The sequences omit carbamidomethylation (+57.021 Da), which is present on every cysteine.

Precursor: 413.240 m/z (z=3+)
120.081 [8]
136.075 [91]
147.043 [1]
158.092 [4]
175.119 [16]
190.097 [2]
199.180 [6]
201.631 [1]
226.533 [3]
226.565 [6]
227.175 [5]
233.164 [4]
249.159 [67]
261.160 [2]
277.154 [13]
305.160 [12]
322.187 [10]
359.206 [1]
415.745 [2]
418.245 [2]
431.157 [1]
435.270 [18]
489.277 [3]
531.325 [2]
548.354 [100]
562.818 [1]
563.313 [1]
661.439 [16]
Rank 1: LFFLLSDARR
Estimated confidence: 90%
Theoretical neutral mass: 1236.6979 Da
Intensity explained: 10%
Bond coverage: 6 of 9
Protein: Prepilin-type N-terminal cleavage/methylation domain-containing protein (CBS1_03630, A0AAE5XBL4)
Location: 60-69
Protein's organism: Fervidobacterium changbaicum
Residues the ladder does not order: L5-D7, A8-R9
Fragment ions: imm(F) at 120.081, y(1)-17 at 158.092, y(1) at 175.119, y(3)(2+) at 201.631, a(2) at 233.164, b(2) at 261.160, y(6)(2+) at 359.206, y(7)(2+) at 415.745, y(8)(2+) at 489.277, y(9)(2+) at 562.818

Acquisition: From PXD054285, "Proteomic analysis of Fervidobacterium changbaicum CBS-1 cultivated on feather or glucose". Sample species: Fervidobacterium changbaicum. Enzyme: trypsin. Instrument used: Orbitrap Exploris 480.